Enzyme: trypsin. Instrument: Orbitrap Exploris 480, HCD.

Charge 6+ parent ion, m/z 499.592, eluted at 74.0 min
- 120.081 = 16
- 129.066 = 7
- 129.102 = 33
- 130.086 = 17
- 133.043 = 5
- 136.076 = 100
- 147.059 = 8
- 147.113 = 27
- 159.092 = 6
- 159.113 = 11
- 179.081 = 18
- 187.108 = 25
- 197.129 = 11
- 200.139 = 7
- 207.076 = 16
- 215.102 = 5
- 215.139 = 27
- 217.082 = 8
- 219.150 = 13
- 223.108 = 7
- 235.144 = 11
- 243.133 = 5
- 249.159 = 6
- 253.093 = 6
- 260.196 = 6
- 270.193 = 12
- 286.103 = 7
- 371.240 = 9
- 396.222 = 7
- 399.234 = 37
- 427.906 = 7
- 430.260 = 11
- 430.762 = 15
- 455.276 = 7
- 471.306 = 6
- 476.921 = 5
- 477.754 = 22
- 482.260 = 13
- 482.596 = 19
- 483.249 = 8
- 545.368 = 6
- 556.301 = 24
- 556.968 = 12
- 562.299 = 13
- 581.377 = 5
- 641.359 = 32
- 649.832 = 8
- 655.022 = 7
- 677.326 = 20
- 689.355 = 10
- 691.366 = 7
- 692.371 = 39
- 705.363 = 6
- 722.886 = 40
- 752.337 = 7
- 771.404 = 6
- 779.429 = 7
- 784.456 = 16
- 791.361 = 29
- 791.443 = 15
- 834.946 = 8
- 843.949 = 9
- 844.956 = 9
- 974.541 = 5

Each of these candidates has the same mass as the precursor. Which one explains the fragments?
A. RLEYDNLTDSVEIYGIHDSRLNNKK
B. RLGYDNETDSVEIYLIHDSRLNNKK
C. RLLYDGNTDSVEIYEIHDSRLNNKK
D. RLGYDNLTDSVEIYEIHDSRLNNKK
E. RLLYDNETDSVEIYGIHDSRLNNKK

The answer is A, RLEYDNLTDSVEIYGIHDSRLNNKK. Matched b and y ions by option: 14 for A, 5 for B, 5 for C, 5 for D and 11 for E.

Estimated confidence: 99%
Identified fragments:
ion	m/z
y1-H2O	129.10
y1-NH3	130.09
imm(Y)	136.08
y1	147.11
SV-CO internal	159.11
SV internal	187.11
LT-H2O internal	197.13
LT internal	215.14
TD internal	217.08
LE internal	243.13
HD internal	253.09
b2	270.19
a3	371.24
b3	399.23
y11³⁺	427.91
y7²⁺	430.26
y12³⁺	482.26
y12³⁺ M+1	482.60
y9²⁺	556.30
b4	562.30
y11²⁺	641.36
b5	677.33
y12²⁺	722.89
y13²⁺	779.43
y14-H2O²⁺	834.95
y14²⁺	843.95
y8	974.54